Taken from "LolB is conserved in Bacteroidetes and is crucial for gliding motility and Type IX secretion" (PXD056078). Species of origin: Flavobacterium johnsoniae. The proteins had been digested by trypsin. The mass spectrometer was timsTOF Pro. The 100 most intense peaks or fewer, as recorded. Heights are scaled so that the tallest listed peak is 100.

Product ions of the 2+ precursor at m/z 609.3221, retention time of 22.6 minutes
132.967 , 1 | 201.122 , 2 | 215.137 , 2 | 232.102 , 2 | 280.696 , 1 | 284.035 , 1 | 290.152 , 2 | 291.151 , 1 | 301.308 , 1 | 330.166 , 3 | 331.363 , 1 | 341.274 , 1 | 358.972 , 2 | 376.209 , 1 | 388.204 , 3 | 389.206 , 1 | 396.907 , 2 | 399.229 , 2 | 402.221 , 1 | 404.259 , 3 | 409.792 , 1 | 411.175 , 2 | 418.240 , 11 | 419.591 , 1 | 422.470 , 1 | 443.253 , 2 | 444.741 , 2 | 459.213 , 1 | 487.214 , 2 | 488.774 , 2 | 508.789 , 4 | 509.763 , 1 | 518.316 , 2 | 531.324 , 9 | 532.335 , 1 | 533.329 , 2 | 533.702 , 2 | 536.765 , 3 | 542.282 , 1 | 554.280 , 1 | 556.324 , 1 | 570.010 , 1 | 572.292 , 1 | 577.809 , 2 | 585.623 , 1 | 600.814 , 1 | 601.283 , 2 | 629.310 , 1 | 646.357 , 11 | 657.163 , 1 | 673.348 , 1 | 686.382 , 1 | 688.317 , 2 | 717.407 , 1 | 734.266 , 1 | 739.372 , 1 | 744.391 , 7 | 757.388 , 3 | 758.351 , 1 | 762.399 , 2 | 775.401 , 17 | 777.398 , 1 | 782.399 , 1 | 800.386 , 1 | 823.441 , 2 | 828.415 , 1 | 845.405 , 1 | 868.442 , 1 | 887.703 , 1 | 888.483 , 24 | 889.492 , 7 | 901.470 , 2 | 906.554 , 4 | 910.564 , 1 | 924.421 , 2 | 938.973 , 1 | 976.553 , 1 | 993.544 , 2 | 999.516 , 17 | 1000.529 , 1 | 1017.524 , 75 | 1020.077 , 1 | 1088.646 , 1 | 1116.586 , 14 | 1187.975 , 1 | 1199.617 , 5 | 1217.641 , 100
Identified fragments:
201.12: b2
330.17: b3
388.20: y6(2+)
418.24: y3
443.25: b4
444.74: y7(2+)
531.32: y4
554.28: b5-H2O
572.29: b5
600.81: parent-NH3(2+)
646.36: y5
757.39: y6-H2O
775.40: y6
782.40: b7-H2O
888.48: y7
889.49: y7 13C
999.52: y8-H2O
1017.52: y8
1116.59: y9
1217.64: parent
Shortlist:
  TVEIEDLKDR | 0.99
Modifications: none | Monoisotopic mass: 1216.6299 Da | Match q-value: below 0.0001 | Protein's organism: Flavobacterium johnsoniae | Observed mass: 1216.630 Da | Stretches of unproven order: K8-R10